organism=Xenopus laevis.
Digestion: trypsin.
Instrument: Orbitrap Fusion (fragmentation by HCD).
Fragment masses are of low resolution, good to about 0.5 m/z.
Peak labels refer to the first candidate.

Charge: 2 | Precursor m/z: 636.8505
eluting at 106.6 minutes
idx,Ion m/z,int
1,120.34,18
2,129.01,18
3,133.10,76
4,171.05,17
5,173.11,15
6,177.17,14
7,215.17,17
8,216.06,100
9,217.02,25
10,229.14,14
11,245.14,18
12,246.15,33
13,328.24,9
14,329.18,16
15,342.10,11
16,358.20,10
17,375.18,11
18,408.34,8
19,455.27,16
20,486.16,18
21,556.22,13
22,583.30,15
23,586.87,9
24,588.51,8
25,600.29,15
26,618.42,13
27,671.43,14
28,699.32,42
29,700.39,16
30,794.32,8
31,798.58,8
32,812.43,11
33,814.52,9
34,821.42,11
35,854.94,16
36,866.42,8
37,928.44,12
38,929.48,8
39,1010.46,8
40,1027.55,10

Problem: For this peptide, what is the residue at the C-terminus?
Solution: Asparagine [N].

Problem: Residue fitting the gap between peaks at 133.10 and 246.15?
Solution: Gap: 113.05 | Match: leucine or isoleucine (L/I) | Residue mass: 113.08

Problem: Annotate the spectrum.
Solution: y1 at 133.10, y2 at 246.15, y6 at 700.39, b2 at 216.06, b3 at 329.18, b7 at 814.52, b8 at 928.44, b9 at 1027.55, y2-NH3 at 229.14, y3-NH3 at 328.24, b4-H2O at 408.34, b5-NH3 at 556.22, b9-NH3 at 1010.46, b8 isotope at 929.48

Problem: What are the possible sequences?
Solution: TNIPFLQNVLN
Match confidence: 0.99